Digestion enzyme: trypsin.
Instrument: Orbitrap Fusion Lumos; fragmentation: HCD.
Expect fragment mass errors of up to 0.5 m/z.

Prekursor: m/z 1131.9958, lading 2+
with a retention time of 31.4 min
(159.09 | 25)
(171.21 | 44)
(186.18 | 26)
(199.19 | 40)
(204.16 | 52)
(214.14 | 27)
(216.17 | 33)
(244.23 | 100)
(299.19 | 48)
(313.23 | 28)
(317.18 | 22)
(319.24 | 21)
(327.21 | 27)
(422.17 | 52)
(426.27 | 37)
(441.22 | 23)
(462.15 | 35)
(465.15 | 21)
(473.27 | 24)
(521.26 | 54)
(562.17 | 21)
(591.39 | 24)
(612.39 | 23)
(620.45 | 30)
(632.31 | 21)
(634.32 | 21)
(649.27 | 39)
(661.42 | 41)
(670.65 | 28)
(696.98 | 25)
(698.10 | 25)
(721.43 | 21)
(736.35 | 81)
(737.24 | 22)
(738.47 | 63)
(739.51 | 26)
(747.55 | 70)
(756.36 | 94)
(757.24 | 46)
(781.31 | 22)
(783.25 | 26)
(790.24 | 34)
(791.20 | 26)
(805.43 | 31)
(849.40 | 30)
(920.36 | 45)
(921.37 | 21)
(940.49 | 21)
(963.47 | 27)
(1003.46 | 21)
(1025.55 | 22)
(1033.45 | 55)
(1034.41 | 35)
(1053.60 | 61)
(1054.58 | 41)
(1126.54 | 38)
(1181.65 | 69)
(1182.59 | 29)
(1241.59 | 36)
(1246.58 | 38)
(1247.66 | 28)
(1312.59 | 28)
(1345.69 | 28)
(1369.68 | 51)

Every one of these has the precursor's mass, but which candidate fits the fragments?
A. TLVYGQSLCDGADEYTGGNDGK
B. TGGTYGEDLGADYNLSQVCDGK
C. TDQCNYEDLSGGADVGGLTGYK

TGGTYGEDLGADYNLSQVCDGK, listed as B. Matched ions (b and y): 5 for A, 16 for B and 3 for C.

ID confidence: high, 99%
Fragment matches: 159.09 b2; 186.18 y2-H2O; 204.16 y2; 216.17 b3; 299.19 b4-H2O; 317.18 b4; 319.24 y3; 422.17 y4; 462.15 b5-H2O; 521.26 y5; 612.39 y11-H2O^2; 632.31 y6-NH3; 649.27 y6; 736.35 y7; 737.24 y7+i; 781.31 b8; 849.40 y8; 963.47 y9; 1126.54 y10; 1241.59 y11; 1312.59 y12; 1369.68 y13